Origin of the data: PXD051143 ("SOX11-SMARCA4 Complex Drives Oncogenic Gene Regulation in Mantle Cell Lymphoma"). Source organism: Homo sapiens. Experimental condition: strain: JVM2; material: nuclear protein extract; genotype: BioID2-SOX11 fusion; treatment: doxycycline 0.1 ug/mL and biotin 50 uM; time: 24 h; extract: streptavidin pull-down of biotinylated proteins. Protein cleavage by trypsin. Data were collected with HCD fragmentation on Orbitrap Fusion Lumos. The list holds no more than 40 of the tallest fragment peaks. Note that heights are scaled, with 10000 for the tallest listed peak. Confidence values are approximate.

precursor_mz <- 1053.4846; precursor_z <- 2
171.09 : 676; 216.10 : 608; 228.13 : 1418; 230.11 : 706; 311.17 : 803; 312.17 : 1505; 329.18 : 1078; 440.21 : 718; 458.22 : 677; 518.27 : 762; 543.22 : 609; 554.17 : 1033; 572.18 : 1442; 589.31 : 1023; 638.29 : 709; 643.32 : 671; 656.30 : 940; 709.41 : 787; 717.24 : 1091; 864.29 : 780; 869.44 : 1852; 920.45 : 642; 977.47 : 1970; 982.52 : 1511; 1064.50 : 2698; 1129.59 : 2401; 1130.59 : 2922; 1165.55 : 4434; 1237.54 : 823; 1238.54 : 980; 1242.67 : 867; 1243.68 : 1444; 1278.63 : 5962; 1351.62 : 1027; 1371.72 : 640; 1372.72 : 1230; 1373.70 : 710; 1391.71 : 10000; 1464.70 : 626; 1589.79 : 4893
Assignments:
mz,ion
709.41,y6
869.44,y7
982.52,y8
1129.59,y9
1242.67,y10
1371.72,y11
572.18,b5
864.29,b7
1237.54,b10
554.17,b5-H2O
717.24,b6-H2O
1130.59,y9 isotope
1238.54,b10 isotope
First choice: [Gln->pyro-Glu]-QEEDSYEIFIC[Carbamidomethyl]HANVIR
Reliability: fairly high, 90%
Other contenders: none found
Chemical formula: C92H136N24O31S
Cleavages seen: 7 of 16
Protein match: Serine/threonine-protein phosphatase PGAM5, mitochondrial (PGAM5, Q96HS1)
Position in protein: 219-235
Organism: Homo sapiens